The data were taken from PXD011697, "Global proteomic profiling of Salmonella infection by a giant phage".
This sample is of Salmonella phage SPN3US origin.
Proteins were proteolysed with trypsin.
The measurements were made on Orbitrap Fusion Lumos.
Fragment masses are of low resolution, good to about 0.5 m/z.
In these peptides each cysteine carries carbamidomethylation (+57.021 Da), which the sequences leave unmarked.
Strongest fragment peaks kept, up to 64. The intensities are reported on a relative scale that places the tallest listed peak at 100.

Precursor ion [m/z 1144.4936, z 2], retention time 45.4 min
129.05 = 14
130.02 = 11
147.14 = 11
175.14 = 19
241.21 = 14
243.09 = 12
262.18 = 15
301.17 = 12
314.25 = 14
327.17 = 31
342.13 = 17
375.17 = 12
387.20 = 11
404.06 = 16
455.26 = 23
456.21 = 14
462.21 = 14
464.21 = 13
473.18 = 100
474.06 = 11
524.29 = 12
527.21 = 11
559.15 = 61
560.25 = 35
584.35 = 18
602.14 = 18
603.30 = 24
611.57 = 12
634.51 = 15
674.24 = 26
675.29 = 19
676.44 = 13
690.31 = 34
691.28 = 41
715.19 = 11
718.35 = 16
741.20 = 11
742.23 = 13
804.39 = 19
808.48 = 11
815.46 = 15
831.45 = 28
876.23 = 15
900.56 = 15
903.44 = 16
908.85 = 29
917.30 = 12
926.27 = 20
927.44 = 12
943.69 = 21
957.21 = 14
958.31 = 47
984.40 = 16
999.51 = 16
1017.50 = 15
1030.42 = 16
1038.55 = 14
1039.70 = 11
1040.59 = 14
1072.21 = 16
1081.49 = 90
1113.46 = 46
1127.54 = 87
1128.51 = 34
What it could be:
* TREGN[+0.9840]DFYHEM[+15.9949]TDSNVIDK (98%)
PTMs: deamidation on N5 and oxidation on M11
Precursor error: +1.2 ppm
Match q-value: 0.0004
Fragment ions:
  559.15 b5+
  674.24 b6+
  804.39 b7-NH3+
  584.35 y10++
  984.40 b8+
  262.18 y2+
  129.05 y1-H2O+
  1038.55 y9+
  241.21 b2-NH3+
  375.17 y3+
  147.14 y1+
  387.20 b3+
  1039.70 y9+ M+1